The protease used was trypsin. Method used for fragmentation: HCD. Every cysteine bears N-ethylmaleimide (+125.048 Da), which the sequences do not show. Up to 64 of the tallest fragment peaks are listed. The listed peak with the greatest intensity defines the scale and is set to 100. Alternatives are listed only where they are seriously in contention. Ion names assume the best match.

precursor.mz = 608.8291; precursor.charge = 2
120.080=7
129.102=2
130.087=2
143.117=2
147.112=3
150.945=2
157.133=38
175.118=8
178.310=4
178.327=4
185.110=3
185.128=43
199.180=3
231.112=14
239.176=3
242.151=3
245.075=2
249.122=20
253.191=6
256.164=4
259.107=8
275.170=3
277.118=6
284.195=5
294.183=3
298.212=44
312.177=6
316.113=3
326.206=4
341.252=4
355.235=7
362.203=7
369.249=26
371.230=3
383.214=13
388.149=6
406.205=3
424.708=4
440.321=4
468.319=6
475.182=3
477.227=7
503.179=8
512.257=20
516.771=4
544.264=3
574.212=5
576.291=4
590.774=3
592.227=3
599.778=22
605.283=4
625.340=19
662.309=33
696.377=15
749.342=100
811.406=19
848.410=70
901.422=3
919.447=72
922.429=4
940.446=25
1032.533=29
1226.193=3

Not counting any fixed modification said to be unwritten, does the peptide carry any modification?
Nope.

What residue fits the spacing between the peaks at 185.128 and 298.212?
Difference 113.084, in line with leucine or isoleucine (L/I) (residue mass 113.084).

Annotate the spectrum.
* 147.112 = y1 +K
* 275.170 = y2 +Q
* 362.203 = y3 +S
* 477.227 = y4 +D
* 605.283 = y5 +Q
* 662.309 = y6 +G
* 749.342 = y7 +S
* 848.410 = y8 +V
* 424.708 = y8++
* 919.447 = y9 +A
* 1032.533 = y10 +L
* 516.771 = y10++
* 185.128 = b2 +AL
* 298.212 = b3 +L
* 369.249 = b4 +A
* 468.319 = b5 +V
* 129.102 = y1-H2O
* 130.087 = y1-NH3
* 157.133 = a2
* 341.252 = a4
* 440.321 = a5
* 284.195 = int LAV
* 371.230 = int LAVS

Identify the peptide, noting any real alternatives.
{"ALLAVSGQDSQK": "firm"}
Another precursor seems to contribute: EFEDALEAHR, charge 2, m/z 608.78; its peaks: y1 175.118, b2 277.118, y2 312.177, y3 383.214, y4 512.257, b5 592.227, y5 625.340, y6 696.377, y7 811.406, y8 940.446